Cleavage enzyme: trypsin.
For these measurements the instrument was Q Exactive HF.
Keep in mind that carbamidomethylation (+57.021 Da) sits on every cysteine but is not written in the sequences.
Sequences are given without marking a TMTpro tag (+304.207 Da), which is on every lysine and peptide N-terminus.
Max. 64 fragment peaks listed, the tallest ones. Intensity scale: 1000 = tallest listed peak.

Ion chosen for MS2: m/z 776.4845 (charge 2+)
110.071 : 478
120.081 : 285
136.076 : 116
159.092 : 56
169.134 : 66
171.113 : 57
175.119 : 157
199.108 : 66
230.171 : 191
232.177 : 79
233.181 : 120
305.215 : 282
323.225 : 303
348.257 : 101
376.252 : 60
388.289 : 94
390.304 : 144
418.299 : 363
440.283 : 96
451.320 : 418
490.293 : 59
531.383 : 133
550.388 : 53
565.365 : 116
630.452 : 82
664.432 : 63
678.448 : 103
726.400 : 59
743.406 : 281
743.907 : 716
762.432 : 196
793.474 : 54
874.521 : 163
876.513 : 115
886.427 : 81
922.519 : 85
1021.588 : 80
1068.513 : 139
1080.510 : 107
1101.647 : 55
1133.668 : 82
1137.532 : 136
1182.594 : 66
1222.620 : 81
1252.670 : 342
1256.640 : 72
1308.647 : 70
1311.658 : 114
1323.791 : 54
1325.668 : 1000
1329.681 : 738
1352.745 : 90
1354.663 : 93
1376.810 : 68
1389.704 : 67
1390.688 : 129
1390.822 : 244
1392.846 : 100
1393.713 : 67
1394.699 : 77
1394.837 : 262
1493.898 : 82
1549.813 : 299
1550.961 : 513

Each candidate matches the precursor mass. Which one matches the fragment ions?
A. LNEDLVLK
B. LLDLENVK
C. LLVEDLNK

The answer is C, LLVEDLNK. Series b and y, matched ions: 3 for A, 8 for B and 11 for C.

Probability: 0.99
Ion assignments: 305.215 is intact tag, 390.304 is a1, 418.299 is b1, 451.320 is y1, 531.383 is b2, 565.365 is y2, 630.452 is b3, 678.448 is y3, 793.474 is y4, 874.521 is b5, 922.519 is y5, 1021.588 is y6, 1101.647 is b7